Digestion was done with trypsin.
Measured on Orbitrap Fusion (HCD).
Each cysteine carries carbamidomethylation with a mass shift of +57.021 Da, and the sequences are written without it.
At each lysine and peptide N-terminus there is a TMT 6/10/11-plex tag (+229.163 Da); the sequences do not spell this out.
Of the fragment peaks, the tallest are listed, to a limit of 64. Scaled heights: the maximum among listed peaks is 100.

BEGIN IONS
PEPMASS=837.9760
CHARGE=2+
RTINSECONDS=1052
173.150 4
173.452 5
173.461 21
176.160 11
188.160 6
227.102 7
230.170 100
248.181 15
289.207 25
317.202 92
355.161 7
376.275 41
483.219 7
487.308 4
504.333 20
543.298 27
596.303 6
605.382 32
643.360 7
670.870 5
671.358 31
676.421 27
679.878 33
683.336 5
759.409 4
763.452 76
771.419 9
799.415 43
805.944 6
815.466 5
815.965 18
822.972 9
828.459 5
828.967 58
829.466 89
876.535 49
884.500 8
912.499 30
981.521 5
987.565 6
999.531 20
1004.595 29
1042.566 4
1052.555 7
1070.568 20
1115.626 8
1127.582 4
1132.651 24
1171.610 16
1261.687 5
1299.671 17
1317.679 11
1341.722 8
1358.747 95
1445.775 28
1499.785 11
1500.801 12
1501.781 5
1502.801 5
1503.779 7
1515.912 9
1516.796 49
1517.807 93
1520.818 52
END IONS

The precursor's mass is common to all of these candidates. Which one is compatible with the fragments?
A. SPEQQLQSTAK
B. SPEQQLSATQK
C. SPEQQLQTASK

B (SPEQQLSATQK). b and y ions matched: 15 for A, 20 for B and 14 for C.

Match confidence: confident, 99%
Fragment matches:
mz,ion
227.102,int. PE
230.170,whole tag
289.207,a1
317.202,b1
355.161,int. PEQ
376.275,y1
483.219,int. PEQQ
487.308,y2-NH3
504.333,y2
543.298,b3
596.303,int. PEQQL
605.382,y3
643.360,a4
670.870,y10-H2O²⁺
671.358,b4
676.421,y4
679.878,y10²⁺
683.336,int. PEQQLS
763.452,y5
771.419,a5
799.415,b5
828.967,precursor-H2O²⁺
829.466,precursor-NH3²⁺
876.535,y6
884.500,a6
912.499,b6
981.521,b7-H2O
987.565,y7-NH3
999.531,b7
1004.595,y7
1042.566,a8
1052.555,b8-H2O
1070.568,b8
1115.626,y8-NH3
1132.651,y8
1171.610,b9
1261.687,y9
1299.671,b10
1341.722,y10-NH3
1358.747,y10